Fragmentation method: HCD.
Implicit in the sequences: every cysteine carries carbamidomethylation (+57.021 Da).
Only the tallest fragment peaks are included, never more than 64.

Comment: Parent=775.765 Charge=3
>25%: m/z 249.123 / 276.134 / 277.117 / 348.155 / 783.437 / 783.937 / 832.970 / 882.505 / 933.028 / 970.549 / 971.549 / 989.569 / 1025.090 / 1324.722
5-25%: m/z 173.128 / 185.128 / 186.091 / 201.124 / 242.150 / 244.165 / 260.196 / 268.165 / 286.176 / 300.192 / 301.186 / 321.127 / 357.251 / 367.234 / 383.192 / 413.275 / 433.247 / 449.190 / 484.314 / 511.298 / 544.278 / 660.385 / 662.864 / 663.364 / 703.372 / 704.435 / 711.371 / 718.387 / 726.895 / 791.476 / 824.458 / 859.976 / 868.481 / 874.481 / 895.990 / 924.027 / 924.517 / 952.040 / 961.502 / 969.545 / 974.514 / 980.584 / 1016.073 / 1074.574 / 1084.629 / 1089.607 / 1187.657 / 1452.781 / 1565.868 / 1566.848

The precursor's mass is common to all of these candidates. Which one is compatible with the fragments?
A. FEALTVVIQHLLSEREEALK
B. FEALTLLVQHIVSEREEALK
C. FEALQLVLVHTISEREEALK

A, that is, FEALTVVIQHLLSEREEALK.

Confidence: almost certain
Fragment annotation:
internal TV-CO 173.128
internal AL 185.128
internal TV 201.124
internal IQ 242.150
a2 249.123
y2 260.196
internal ALT-H2O 268.165
b2 277.117
internal ALT 286.176
internal TVV 300.192
b3 348.155
internal LTVV 413.275
b5-H2O 544.278
y11^2 662.864
y11^2 M+1 663.364
y12-NH3^2 718.387
y12^2 726.895
y13^2 783.437
y13^2 M+1 783.937
y14-NH3^2 824.458
y14^2 832.970
b15-H2O^2 859.976
y15^2 882.505
y16-H2O^2 924.027
y16^2 933.028
y8 961.502
y17^2 989.569
y18-H2O^2 1016.073
y18^2 1025.090
y9 1074.574
y19^2 1089.607
y10 1187.657
y11 1324.722
y12 1452.781
y13 1565.868